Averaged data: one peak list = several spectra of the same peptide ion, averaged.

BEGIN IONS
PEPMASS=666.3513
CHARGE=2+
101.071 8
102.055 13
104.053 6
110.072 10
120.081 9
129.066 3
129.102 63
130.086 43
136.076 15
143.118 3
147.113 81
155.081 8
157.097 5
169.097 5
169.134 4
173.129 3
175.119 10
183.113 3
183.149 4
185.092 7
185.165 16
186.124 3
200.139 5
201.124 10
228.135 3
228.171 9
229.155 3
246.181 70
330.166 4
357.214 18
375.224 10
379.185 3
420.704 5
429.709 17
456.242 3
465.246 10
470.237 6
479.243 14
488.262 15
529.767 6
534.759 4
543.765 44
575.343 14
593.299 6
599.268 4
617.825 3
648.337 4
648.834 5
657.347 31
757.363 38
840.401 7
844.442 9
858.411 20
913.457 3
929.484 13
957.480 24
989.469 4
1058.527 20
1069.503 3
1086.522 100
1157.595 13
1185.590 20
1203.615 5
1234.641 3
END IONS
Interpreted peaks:
y1	147.113
y2	246.181
y3	375.224
y5	575.343
y8	844.442
y11	1234.641
y11 2+	617.825
b2	185.092
b4	488.262
b7	757.363
b7 2+	379.185
b8	858.411
b8 2+	429.709
b9	957.480
b9 2+	479.243
b10	1086.522
b10 2+	543.765
b11	1185.590
b11 2+	593.299
y1-H2O	129.102
y1-NH3	130.086
y2-H2O	228.171
y2-NH3	229.155
y3-H2O	357.214
b8-H2O	840.401
b8-H2O 2+	420.704
b10-NH3	1069.503
b10-H2O 2+	534.759
a2	157.097
a9	929.484
a10	1058.527
a11	1157.595
precursor-H2O 2+	657.347
int PG	155.081
int TV-CO	173.129
int TV-H2O	183.113
int TV	201.124
int TVE	330.166
int PGDTVE	599.268
E immonium	102.055
F immonium	120.081
Assignment: PSFRPGDTVEVK
Confidence: very strong, 99%
Mods: none; Molecular formula: C59H94N16O19; Share of listed intensity explained: 85%; Protein match: Large ribosomal subunit protein bL19 (rplS, P0A7K6); Organism: Escherichia coli; Order not shown by the fragments: F3-R4, P5-D7

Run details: Species of origin: Escherichia coli. Fragmentation method: HCD.